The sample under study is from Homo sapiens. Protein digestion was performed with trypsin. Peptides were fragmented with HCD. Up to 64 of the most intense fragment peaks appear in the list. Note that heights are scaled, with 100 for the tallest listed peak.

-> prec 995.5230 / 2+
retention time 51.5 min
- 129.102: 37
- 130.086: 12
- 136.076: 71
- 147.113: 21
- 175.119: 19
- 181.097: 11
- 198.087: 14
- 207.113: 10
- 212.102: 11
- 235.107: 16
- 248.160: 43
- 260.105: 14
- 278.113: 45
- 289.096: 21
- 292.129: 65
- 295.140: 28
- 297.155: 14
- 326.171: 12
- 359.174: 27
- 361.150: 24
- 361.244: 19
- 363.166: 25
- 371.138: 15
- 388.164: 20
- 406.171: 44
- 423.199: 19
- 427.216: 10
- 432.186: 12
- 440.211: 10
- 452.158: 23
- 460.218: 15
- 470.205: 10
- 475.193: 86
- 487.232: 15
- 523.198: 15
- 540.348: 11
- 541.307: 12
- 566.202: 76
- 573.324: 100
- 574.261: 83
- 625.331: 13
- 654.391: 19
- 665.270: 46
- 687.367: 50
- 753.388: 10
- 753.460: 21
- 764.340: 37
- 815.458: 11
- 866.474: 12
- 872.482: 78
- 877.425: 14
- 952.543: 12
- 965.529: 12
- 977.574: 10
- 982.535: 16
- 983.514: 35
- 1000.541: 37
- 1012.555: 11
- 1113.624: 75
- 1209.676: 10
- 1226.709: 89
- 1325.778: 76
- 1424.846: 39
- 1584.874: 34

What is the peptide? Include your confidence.
[+43.0058]-AYQC[+57.0215]VVLLQGKNPDITK
Estimated probability: 99%
Alternatives: none close

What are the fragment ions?
147.113 = y1; 248.160 = y2; 361.244 = y3; 573.324 = y5; 687.367 = y6; 815.458 = y7; 872.482 = y8; 1000.541 = y9; 1113.624 = y10; 1226.709 = y11; 1325.778 = y12; 1424.846 = y13; 1584.874 = y14; 278.113 = b2; 406.171 = b3; 566.202 = b4; 665.270 = b5; 764.340 = b6; 877.425 = b7; 129.102 = y1-H2O; 130.086 = y1-NH3; 982.535 = y9-H2O; 983.514 = y9-NH3; 1209.676 = y11-NH3; 654.391 = y12-H2O++; 260.105 = b2-H2O; 388.164 = b3-H2O; 212.102 = NP internal; 289.096 = QC[+57.0215] internal; 292.129 = YQ internal; 326.171 = PDI internal; 359.174 = C[+57.0215]VV internal; 427.216 = PDIT internal; 440.211 = NPDI internal; 452.158 = YQC[+57.0215] internal; 487.232 = QC[+57.0215]VV internal; 136.076 = imm(Y)

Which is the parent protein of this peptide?
Arginine--tRNA ligase, cytoplasmic (RARS1, P54136), residues 290 to 306.

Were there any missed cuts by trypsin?
1 altogether: after K11.